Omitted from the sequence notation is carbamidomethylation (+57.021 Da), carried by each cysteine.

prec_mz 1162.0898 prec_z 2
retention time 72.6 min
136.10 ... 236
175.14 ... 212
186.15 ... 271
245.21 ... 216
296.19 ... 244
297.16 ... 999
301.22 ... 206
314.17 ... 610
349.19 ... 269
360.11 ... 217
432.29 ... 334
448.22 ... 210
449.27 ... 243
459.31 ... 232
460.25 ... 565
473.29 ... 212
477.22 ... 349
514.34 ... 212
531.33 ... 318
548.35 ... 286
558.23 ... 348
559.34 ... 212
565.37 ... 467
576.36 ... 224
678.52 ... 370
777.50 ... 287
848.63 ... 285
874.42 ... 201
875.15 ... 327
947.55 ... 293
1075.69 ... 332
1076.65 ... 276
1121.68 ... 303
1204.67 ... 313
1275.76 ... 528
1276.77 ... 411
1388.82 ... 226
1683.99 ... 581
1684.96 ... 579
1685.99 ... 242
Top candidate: QGQYVPM[Oxidation]DIAEQVAVIYAGVR 0.99
Modifications: oxidation on M7 | Molecular formula: C103H163N27O32S | Mass error: -1.2 ppm | Share of listed intensity explained: 66% | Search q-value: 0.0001 | Organism: Exaiptasia diaphana | Order not fixed by the main ion series: Q1-G2, P6-D8, Y17-V20
Peaks accounted for:
136.10 ... 236 <imm(Y)>
175.14 ... 212 <y1>
186.15 ... 271 <b2>
245.21 ... 216 <none>
296.19 ... 244 <b3-H2O>
297.16 ... 999 <b3-NH3>
301.22 ... 206 <none>
314.17 ... 610 <b3>
349.19 ... 269 <none>
360.11 ... 217 <none>
432.29 ... 334 <none>
448.22 ... 210 <none>
449.27 ... 243 <a4>
459.31 ... 232 <b4-H2O>
460.25 ... 565 <b4-NH3>
473.29 ... 212 <none>
477.22 ... 349 <b4>
514.34 ... 212 <none>
531.33 ... 318 <none>
548.35 ... 286 <a5 or y5-NH3>
558.23 ... 348 <b5-H2O>
559.34 ... 212 <none>
565.37 ... 467 <y5>
576.36 ... 224 <b5>
678.52 ... 370 <y6>
777.50 ... 287 <y7>
848.63 ... 285 <y8>
874.42 ... 201 <y16^2>
875.15 ... 327 <none>
947.55 ... 293 <y9>
1075.69 ... 332 <y10>
1076.65 ... 276 <y10 iso1>
1121.68 ... 303 <none>
1204.67 ... 313 <y11>
1275.76 ... 528 <y12>
1276.77 ... 411 <y12 iso1>
1388.82 ... 226 <y13>
1683.99 ... 581 <none>
1684.96 ... 579 <none>
1685.99 ... 242 <none>

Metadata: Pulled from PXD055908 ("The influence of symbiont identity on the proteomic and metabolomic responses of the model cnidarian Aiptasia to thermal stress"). Organism(s): Exaiptasia diaphana. Experimental condition: material: host tissue fraction (symbionts removed). Enzymatic digestion was performed using trypsin. MS instrument: Orbitrap Fusion Lumos | fragmentation: HCD. Fragment m/z values are accurate only to about 0.5.